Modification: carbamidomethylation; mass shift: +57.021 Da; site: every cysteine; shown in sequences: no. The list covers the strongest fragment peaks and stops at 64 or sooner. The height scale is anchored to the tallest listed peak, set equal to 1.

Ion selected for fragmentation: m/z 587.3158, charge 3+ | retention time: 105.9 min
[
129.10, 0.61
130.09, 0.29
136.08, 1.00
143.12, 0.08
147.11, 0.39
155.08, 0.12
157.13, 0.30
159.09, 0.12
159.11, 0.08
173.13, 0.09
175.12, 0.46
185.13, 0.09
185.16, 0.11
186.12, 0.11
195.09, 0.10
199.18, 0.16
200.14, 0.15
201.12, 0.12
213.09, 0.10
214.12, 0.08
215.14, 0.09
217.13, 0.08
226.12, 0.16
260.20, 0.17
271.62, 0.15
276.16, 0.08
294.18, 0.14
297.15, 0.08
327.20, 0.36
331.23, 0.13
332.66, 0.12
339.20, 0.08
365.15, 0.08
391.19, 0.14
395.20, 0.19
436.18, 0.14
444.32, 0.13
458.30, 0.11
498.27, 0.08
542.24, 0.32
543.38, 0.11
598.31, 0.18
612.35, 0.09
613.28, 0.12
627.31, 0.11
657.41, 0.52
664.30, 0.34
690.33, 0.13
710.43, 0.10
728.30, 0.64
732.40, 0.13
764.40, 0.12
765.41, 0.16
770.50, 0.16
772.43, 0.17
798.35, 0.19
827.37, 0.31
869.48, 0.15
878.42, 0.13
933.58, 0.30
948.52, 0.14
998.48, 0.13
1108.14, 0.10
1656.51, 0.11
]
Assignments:
y1-H2O: 129.10
y1-NH3: 130.09
imm Y: 136.08
y1: 147.11
b2: 195.09
y2: 260.20
b5++: 271.62
int(LNV): 327.20
y3: 331.23
b4: 395.20
y4: 444.32
b5: 542.24
y5: 543.38
b6: 613.28
b7-CH4SO: 664.30
b7: 728.30
y7: 770.50
b8: 827.37
y8: 933.58
Call: HGSLM(+15.99)ADVYLNVLALK
Certainty: 0.99
PTMs: oxidation on M5
Monoisotopic mass: 1758.9338 Da
Precursor mass error: -4.7 ppm
Matched intensity: 48%
Bonds covered: 12 of 15
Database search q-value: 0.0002
Protein: NRCAM (MEDL_64353, A0A8S3VCR4)
Position in protein: 485-500
Neutral mass: 1758.926 Da
Order not fixed by the main ion series: H1-G2, S3-L4, L10-N11

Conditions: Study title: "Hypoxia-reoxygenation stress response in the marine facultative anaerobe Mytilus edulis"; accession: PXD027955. Organism of origin: Mytilus edulis. Experimental condition: material: digestive gland mitochondria; extract: phosphoprotein enrichment; treatment: normoxic control. The peptides come from proteins digested with trypsin. Measurements were performed with Q Exactive as the instrument.